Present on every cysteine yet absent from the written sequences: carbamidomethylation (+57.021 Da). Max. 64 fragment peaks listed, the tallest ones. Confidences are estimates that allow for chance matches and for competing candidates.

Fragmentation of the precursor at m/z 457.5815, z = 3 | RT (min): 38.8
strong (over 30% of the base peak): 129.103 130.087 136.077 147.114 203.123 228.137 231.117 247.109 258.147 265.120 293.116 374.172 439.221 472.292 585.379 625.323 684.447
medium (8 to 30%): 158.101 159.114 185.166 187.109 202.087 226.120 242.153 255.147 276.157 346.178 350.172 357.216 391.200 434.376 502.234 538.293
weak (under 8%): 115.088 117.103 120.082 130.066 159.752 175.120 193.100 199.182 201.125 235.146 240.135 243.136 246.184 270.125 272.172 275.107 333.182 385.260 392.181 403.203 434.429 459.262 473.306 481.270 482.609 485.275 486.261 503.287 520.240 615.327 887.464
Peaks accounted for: y1-H2O = 129.103, y2-NH3^2 = 130.066, y1-NH3 = 130.087, Imm-Y = 136.077, y1 = 147.114, internal SV-CO = 159.114, internal SV = 187.109, internal IS = 201.125, internal VQ = 228.137, internal QL = 242.153, y2-H2O = 258.147, a2 = 265.120, b2-H2O = 275.107, y2 = 276.157, b2 = 293.116, internal SVY = 350.172, b3-H2O = 374.172, internal YVQ = 391.200, b3 = 392.181, y3 = 439.221, y8-H2O^2 = 481.270, b4-H2O = 502.234, b4 = 520.240, y4 = 538.293, b5-H2O = 615.327, y5 = 625.323
Likeliest peptide: EYVQLISVYEK 99%
PTMs: none
Monoisotopic mass: 1369.7129 Da
Precursor error: +7.1 ppm
Explained intensity: 56%
Observed mass: 1369.723 Da

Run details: This sample is of Homo sapiens origin. Cleavage enzyme: trypsin. The data were collected using HCD fragmentation.